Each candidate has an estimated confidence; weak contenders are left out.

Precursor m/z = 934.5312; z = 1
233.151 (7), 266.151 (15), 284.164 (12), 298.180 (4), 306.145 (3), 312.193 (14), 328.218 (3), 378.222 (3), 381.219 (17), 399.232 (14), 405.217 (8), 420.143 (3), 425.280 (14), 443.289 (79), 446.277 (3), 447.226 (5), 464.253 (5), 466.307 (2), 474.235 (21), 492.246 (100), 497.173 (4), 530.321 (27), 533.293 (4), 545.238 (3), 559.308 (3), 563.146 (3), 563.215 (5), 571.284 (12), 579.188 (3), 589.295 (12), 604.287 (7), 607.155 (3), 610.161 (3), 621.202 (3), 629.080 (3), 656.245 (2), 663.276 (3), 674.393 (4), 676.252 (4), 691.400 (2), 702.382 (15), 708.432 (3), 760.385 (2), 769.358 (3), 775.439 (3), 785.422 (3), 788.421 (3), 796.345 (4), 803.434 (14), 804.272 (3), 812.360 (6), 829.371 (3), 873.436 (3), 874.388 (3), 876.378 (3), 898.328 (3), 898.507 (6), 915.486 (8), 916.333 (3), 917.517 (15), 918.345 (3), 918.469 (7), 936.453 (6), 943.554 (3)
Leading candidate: [Gln->pyro-Glu]-QPPVSPLTL
ID confidence: 65%
Other possibilities: FSVASPLTL (30%)
Annotated peaks (best match): {"y2": 233.151, "y4": 443.289, "y5": 530.321, "b3": 306.145, "b4": 405.217, "b5": 492.246, "b6": 589.295, "b7": 702.382, "b8": 803.434, "y4-H2O": 425.280, "y7-H2O": 708.432, "b5-H2O": 474.235, "b6-H2O": 571.284, "b8-H2O": 785.422, "a5": 464.253, "a7": 674.393, "a8": 775.439, "precursor-NH3": 917.517, "int PVS-H2O": 266.151, "int PVS": 284.164, "int SPL": 298.180, "int PLT": 312.193, "int PPVS": 381.219, "int SPLT": 399.232}

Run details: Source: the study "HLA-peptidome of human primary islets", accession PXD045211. The sample under study is from Homo sapiens. These peptides were analyzed without prior protease digestion. The peptides were measured on timsTOF SCP.